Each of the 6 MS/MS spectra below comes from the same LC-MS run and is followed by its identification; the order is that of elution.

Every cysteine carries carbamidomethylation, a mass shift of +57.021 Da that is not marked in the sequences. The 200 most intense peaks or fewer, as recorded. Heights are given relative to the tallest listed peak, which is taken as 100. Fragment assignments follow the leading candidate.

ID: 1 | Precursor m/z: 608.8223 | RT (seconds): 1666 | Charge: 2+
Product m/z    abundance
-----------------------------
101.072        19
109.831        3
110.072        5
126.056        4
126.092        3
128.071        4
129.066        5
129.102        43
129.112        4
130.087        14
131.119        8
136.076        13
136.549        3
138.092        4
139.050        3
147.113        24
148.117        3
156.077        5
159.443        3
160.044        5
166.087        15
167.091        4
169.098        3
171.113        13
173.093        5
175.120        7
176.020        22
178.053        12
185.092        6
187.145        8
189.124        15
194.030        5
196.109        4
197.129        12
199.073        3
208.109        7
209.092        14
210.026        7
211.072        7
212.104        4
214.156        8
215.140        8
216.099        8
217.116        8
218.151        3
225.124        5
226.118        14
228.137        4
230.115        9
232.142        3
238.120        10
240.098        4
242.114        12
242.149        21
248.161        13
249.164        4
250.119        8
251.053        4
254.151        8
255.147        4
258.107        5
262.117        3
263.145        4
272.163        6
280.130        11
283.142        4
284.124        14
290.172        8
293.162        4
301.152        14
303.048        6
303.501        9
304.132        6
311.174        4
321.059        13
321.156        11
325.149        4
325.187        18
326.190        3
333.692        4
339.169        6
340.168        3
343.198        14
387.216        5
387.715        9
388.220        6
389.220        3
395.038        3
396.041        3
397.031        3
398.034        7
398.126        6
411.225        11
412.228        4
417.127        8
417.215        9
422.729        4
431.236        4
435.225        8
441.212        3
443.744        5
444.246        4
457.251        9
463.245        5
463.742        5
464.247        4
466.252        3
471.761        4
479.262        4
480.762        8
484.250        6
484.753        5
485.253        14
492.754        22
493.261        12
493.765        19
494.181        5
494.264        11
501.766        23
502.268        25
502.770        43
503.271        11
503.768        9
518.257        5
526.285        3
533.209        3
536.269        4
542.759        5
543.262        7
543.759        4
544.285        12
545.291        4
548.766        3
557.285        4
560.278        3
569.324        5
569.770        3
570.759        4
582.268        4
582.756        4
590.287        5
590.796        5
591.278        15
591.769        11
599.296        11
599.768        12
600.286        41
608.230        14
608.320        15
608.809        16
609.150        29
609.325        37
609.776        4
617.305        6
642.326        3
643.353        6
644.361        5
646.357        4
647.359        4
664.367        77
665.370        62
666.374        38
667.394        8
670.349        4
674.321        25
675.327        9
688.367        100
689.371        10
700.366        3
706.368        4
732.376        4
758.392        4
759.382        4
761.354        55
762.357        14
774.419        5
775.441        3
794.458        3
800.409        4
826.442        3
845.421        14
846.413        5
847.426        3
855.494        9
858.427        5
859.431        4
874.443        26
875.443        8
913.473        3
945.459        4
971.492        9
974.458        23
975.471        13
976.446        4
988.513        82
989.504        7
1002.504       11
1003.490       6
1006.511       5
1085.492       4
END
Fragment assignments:
y1+ 175.120
y3+ 431.236
y4+ 560.278
y5+ 617.305
y6+ 674.321
y7+ 761.354
y8+ 874.443
y9+ 1002.504
b2+ 215.140
b3+ 343.198
y4-NH3+ 543.262
y5-H2O+ 599.296
y5-NH3+ 600.286
y9-H2O++ 492.754
b2-H2O+ 197.129
b3-H2O+ 325.187
b5-NH3+ 526.285
a2+ 187.145
imm. Q 101.072
b3-H2O+ 13C 326.190
y6+ 13C 675.327
y7+ 13C 762.357
y8+ 13C 875.443
Peptide candidates:
  LTQLSGGEQQR, probability 99%
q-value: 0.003

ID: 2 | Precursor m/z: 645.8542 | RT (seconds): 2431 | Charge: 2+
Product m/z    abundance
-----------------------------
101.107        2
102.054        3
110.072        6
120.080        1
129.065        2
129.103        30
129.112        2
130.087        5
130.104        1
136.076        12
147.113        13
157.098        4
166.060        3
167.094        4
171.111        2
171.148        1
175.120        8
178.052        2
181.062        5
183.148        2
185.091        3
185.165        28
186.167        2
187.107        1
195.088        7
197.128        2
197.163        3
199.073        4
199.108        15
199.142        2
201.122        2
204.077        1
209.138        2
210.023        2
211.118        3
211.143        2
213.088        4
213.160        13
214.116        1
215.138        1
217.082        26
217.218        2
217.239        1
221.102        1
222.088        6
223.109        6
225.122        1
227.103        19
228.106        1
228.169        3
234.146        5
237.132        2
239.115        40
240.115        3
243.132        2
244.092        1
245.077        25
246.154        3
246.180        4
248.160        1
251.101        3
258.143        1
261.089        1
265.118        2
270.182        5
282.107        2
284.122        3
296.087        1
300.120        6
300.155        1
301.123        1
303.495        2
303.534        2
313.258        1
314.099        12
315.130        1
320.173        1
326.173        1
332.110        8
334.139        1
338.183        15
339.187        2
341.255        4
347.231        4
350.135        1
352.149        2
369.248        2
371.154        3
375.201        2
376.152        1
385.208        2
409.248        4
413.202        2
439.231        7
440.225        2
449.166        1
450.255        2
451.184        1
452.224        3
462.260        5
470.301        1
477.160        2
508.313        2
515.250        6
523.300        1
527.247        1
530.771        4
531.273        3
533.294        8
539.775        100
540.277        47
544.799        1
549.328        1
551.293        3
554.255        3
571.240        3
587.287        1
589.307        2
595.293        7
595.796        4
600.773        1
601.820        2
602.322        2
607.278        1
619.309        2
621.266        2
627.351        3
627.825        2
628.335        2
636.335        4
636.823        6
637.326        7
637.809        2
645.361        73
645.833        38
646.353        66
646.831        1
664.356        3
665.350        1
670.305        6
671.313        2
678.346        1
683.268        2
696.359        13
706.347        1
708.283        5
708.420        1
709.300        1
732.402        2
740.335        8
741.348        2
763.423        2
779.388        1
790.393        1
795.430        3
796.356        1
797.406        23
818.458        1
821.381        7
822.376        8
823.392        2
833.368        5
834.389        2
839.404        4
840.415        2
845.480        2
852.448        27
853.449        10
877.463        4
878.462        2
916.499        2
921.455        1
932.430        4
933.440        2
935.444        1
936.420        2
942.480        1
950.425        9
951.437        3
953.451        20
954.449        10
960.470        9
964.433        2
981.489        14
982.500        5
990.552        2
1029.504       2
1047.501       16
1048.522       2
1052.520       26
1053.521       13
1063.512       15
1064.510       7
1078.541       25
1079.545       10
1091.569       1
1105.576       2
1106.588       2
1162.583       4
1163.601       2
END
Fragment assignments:
y1+ 147.113
y2+ 246.180
y3+ 409.248
y4+ 508.313
y7+ 795.430
y8+ 852.448
y9+ 981.489
y10+ 1078.541
y10++ 539.775
y11++ 589.307
b2+ 213.160
y1-H2O+ 129.103
y1-NH3+ 130.087
y2-H2O+ 228.169
y10-H2O++ 530.771
b7-H2O+ 636.335
a2+ 185.165
int. PEG 284.122
int. AEV 300.155
int. VPE 326.173
int. PEGS 371.154
int. PEGSAE 571.240
imm. K 101.107
imm. E 102.054
imm. Y 136.076
y1-H2O+ 13C 130.104
a2+ 13C 186.167
y10-H2O++ 13C 531.273
y10++ 13C 540.277
y8+ 13C 853.449
y9+ 13C 982.500
y10+ 13C 1079.545
Peptide candidates:
  IVPEGSAEVYVK, probability 99%
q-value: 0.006

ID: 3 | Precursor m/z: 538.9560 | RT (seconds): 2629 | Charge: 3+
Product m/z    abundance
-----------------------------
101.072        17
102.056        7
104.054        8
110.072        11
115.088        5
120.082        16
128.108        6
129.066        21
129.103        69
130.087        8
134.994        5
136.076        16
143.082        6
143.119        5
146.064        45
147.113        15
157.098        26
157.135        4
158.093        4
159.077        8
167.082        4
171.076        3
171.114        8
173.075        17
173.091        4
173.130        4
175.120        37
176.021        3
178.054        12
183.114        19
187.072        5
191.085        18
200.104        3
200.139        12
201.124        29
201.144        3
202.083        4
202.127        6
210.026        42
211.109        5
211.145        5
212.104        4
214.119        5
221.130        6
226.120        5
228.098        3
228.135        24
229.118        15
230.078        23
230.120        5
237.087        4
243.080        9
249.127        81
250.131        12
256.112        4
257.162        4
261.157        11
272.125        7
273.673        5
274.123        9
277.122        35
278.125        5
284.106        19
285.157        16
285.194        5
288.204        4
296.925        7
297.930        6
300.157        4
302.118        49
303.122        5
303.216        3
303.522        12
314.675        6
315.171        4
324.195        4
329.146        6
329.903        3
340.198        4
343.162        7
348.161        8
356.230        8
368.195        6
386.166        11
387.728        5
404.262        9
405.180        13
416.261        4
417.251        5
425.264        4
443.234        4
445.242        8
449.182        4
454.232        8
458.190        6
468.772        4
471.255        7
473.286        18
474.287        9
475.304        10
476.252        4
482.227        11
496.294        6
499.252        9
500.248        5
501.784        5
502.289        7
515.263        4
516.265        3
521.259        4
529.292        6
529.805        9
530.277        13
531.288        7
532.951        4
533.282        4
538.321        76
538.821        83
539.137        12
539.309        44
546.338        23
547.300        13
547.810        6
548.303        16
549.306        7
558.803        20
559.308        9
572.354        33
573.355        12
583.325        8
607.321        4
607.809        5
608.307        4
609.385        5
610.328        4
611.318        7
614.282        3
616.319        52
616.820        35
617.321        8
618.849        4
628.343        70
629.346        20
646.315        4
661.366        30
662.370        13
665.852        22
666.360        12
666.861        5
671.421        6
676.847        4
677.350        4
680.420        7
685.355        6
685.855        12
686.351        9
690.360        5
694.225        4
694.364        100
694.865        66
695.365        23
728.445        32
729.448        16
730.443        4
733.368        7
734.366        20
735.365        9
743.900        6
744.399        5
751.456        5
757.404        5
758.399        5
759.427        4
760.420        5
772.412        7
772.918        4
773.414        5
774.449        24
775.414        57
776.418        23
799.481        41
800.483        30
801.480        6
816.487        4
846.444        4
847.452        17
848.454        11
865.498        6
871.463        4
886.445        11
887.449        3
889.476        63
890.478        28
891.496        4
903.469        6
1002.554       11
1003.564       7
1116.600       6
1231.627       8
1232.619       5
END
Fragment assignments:
y1+ 175.120
y2+ 303.216
y3+ 404.262
y4+ 475.304
y5+ 546.338
y5++ 273.673
y6+ 661.366
y7+ 774.449
y7++ 387.728
y8+ 889.476
y8++ 445.242
y9+ 1002.554
y9++ 501.784
y10+ 1116.600
y10++ 558.803
y11+ 1231.627
y11++ 616.319
y12++ 665.852
y13++ 694.364
y14++ 743.900
y15++ 772.412
b2+ 129.066
b3+ 228.135
b4+ 285.157
b6+ 499.252
y1-NH3+ 158.093
y8-H2O+ 871.463
y11-H2O++ 607.321
y11-NH3++ 607.809
y13-H2O++ 685.355
y13-NH3++ 685.855
a2+ 101.072
a3+ 200.139
a4+ 257.162
a6+ 471.255
precursor-H2O+++ 532.951
int. GVG 214.119
int. GVD 272.125
int. LDA 300.157
int. VDN 329.146
int. DNI 343.162
int. GVDN 386.166
int. DNID 458.190
a3+ 13C 201.144
precursor-H2O+++ 13C 533.282
y10++ 13C 559.308
y11-NH3++ 13C 608.307
y11++ 13C 616.820
y11++ 13C2 617.321
y6+ 13C 662.370
y12++ 13C 666.360
y12++ 13C2 666.861
y13-NH3++ 13C 686.351
y13++ 13C 694.865
y13++ 13C2 695.365
y14++ 13C 744.399
y15++ 13C 772.918
y15++ 13C2 773.414
y8+ 13C 890.478
y9+ 13C 1003.564
Peptide candidates:
  AGVGVDNIDLDAATKR, probability 99%
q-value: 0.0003

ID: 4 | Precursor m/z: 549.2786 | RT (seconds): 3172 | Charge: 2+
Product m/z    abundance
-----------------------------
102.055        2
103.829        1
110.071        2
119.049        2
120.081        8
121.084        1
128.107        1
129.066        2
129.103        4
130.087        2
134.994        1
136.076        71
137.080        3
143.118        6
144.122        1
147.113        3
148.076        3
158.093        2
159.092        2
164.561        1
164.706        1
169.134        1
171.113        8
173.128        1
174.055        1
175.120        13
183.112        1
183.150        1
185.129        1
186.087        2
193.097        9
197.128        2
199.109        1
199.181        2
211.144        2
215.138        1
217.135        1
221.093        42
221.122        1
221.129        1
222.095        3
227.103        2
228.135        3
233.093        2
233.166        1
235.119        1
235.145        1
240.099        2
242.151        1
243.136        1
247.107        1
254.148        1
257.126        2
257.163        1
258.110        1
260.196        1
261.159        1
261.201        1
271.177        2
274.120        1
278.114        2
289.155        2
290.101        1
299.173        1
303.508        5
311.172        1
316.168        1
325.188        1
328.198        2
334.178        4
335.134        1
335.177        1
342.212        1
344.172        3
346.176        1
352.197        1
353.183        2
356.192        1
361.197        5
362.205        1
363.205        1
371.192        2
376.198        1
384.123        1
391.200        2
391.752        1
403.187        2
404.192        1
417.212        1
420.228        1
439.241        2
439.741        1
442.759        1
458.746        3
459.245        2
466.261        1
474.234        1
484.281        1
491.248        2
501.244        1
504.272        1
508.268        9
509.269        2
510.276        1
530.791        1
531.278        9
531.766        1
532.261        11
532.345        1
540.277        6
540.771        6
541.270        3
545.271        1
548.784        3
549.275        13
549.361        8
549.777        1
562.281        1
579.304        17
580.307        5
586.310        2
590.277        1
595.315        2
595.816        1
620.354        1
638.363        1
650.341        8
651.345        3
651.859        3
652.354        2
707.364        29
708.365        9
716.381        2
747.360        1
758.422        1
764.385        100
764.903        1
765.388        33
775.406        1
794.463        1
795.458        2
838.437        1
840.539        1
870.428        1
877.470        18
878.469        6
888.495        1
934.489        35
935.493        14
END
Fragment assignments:
y1+ 175.120
y2+ 361.197
y3+ 508.268
y4+ 579.304
y5+ 650.341
y6+ 707.364
y7+ 764.385
y8+ 877.470
y8++ 439.241
y9+ 934.489
b2+ 221.093
b3+ 334.178
b4+ 391.200
y1-NH3+ 158.093
y2-NH3+ 344.172
y4-NH3+ 562.281
y7-NH3+ 747.360
b3-H2O+ 316.168
b6-H2O+ 501.244
a2+ 193.097
a4+ 363.205
precursor-H2O++ 540.277
precursor-NH3++ 540.771
int. GA 129.066
int. GL-CO 143.118
int. GL 171.113
int. GGA 186.087
int. GLG 228.135
int. GGAA 257.126
int. LGGA 299.173
imm. F 120.081
imm. Y 136.076
imm. W 159.092
imm. F 13C 121.084
imm. Y 13C 137.080
int. GL-CO 13C 144.122
b2+ 13C 222.095
y8++ 13C 439.741
y3+ 13C 509.269
y3+ 13C2 510.276
precursor-NH3++ 13C 541.270
y4+ 13C 580.307
y5+ 13C 651.345
y5+ 13C2 652.354
y6+ 13C 708.365
y7+ 13C 765.388
y8+ 13C 878.469
y9+ 13C 935.493
Peptide candidates:
  YGLGGAAFWR, probability 90%
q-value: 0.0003

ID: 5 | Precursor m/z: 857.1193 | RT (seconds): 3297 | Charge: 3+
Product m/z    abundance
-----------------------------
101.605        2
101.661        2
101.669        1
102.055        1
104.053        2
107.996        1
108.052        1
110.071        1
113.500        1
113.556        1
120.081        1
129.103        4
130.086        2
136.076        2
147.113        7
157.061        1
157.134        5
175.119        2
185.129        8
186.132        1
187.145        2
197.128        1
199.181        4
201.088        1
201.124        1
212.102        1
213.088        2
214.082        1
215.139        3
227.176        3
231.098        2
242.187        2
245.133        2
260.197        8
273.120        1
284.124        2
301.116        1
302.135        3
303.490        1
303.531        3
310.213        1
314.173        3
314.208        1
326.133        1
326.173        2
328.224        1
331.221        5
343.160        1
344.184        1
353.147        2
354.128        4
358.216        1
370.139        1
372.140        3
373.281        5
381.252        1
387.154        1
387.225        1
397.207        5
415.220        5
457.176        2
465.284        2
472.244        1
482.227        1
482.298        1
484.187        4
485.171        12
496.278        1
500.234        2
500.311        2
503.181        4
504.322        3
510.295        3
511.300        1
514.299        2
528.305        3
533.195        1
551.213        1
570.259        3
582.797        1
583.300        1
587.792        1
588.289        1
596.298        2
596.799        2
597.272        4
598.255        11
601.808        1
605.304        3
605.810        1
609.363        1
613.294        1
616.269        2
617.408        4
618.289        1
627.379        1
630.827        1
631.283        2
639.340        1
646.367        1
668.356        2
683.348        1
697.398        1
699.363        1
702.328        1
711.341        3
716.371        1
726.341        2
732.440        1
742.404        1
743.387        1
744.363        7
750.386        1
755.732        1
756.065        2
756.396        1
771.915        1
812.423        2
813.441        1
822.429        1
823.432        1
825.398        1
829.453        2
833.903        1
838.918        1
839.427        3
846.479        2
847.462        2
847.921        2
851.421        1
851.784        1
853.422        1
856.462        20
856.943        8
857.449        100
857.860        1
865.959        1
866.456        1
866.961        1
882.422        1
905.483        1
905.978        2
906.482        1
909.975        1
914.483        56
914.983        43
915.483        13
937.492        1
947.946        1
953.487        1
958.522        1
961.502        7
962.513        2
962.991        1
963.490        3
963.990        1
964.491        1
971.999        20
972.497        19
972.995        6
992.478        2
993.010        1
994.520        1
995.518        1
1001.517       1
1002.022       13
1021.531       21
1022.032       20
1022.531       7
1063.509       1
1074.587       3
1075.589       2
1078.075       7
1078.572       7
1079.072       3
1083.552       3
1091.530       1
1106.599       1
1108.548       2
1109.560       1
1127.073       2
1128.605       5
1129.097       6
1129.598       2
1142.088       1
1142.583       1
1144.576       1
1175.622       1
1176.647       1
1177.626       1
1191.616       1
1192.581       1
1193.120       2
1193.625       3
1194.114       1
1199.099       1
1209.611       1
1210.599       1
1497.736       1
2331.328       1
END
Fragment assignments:
y1+ 175.119
y2+ 331.221
y14++ 771.915
y16++ 865.959
y17++ 914.483
y18++ 971.999
y19++ 1021.531
y20++ 1078.075
y21++ 1128.605
y22++ 1193.120
b2+ 185.129
b3+ 314.173
b4+ 415.220
b5+ 528.305
b6+ 627.379
b7+ 742.404
y15-H2O++ 813.441
y17-H2O++ 905.483
y17-NH3++ 905.978
y18-H2O++ 962.991
y18-NH3++ 963.490
b4-H2O+ 397.207
b5-H2O+ 510.295
b6-H2O+ 609.363
a2+ 157.134
a4+ 387.225
a5+ 500.311
int. TL-CO 187.145
int. TL-H2O 197.128
int. II-CO 199.181
int. AE 201.088
int. DP 213.088
int. TL 215.139
int. II 227.176
int. ET 231.098
int. SGQ 273.120
int. AET-H2O 284.124
int. AET 302.135
int. TLV 314.208
int. ETL-H2O 326.173
int. PSTG 343.160
int. ETL 344.184
imm. E 102.055
b2+ 13C 186.132
b5-H2O+ 13C 511.300
y16++ 13C 866.456
y16++ 13C2 866.961
y17-NH3++ 13C 906.482
y17++ 13C 914.983
y17++ 13C2 915.483
y18-NH3++ 13C 963.990
y18-NH3++ 13C2 964.491
y18++ 13C 972.497
y18++ 13C2 972.995
y19++ 13C 1022.032
y19++ 13C2 1022.531
y20++ 13C 1078.572
y20++ 13C2 1079.072
y21++ 13C 1129.097
y21++ 13C2 1129.598
y22++ 13C 1193.625
Peptide candidates:
  LAETLVDPSTGEIIAESGQVIDRR, probability 90%
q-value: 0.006

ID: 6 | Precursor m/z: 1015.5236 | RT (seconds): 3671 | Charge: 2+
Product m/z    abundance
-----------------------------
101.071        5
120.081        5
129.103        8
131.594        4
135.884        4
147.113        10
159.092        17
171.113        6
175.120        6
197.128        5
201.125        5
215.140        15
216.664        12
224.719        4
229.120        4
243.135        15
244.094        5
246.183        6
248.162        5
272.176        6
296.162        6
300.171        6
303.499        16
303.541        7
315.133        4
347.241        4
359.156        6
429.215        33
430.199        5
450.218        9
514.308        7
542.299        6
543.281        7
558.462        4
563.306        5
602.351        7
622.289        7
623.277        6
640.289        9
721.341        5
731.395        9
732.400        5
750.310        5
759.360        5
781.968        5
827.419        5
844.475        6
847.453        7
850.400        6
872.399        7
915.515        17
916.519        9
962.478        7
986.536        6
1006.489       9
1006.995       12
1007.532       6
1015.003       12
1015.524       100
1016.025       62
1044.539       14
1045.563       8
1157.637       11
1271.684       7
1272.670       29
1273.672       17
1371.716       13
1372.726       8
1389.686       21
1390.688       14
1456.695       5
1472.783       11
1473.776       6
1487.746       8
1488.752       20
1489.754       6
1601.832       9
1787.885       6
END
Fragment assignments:
y1+ 147.113
y2+ 248.162
y4+ 450.218
y5+ 563.306
y8+ 847.453
y9+ 962.478
y13+ 1389.686
y14+ 1488.752
y15+ 1601.832
y16+ 1787.885
b2+ 243.135
b3+ 429.215
b4+ 542.299
b7+ 827.419
y1-H2O+ 129.103
a2+ 215.140
precursor-NH3++ 1006.995
precursor++ 1015.524
imm. Q 101.071
imm. W 159.092
precursor++ 13C 1016.025
y13+ 13C 1390.688
y14+ 13C 1489.754
Peptide candidates:
  IEWIVGELQDGNILSDTK, probability 90%
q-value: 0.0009

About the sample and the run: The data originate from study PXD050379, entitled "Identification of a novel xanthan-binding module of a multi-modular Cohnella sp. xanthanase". The sample under study is from Cohnella sp. The sample: strain: 56 VKM B-36720; genome: JAZDQE000000000; material: culture supernatant (secretome); extract: in-gel tryptic digest. Protease used: trypsin. MS instrument: Q Exactive HF | fragmentation: HCD.